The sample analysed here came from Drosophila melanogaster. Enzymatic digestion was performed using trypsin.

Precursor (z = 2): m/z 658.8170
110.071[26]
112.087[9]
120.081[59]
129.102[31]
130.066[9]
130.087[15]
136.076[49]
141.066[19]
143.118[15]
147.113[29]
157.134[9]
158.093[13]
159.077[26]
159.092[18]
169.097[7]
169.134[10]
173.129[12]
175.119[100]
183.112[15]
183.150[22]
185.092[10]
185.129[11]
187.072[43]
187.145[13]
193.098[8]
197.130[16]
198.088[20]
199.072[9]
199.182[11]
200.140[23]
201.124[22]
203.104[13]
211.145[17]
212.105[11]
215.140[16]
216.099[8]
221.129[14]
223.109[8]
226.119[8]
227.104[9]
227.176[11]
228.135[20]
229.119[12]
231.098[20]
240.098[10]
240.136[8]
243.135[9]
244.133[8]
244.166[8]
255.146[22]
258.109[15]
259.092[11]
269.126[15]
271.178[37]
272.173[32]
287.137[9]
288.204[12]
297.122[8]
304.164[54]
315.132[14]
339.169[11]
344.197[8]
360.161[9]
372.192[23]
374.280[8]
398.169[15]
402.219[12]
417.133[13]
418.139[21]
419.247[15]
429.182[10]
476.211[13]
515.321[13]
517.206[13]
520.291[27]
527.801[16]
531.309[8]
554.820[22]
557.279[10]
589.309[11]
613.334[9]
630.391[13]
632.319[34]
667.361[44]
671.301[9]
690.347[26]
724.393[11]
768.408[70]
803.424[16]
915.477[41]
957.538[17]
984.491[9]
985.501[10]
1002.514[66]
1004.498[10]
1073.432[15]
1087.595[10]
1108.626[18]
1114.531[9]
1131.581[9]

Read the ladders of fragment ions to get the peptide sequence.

Neutral mass 1315.619 Da (precursor m/z 658.8170, 2+).

y ions read from the C-terminal end; the starting point is water plus a proton (19.018):
y1 175.119: +156.101 = R
y2 272.173: +97.054 = P
y3 419.247: +147.074 = F
y4 520.291: +101.044 = T
y5 667.361: +147.070 = F
y6 768.408: +101.047 = T
y7 915.477: +147.069 = F
y8 1002.514: +87.037 = S
Last y ion to MH+: 314.11 = a gap of unknown composition

Reading from the N-terminal end, the b series starts at a proton (1.007):
b? 187.072: +186.065 = a gap (could be W, or A + D, or E + G, in either order)
b? 315.132: +128.060 = Q

Partial sequence: [186.065]QSFTFTFPR.

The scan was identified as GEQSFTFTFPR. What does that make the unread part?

186.065: GE, 186.064 by calculation
Total: 1315.620 Da calculated, 1315.619 Da from the precursor.

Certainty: almost certain
Explained peaks: 112.087 imm(R-NH3) | 120.081 imm(F) | 158.093 y(1)-NH3 | 159.077 a(2) | 175.119 y(1) | 187.072 b(2) | 255.146 y(2)-NH3 | 272.173 y(2) | 287.137 a(3) | 297.122 b(3)-H2O | 315.132 b(3) | 402.219 y(3)-NH3 | 419.247 y(3) | 520.291 y(4) | 557.279 y(9)-NH3(2+) | 667.361 y(5) | 768.408 y(6) | 915.477 y(7) | 984.491 y(8)-H2O | 985.501 y(8)-H2O 13C | 1002.514 y(8)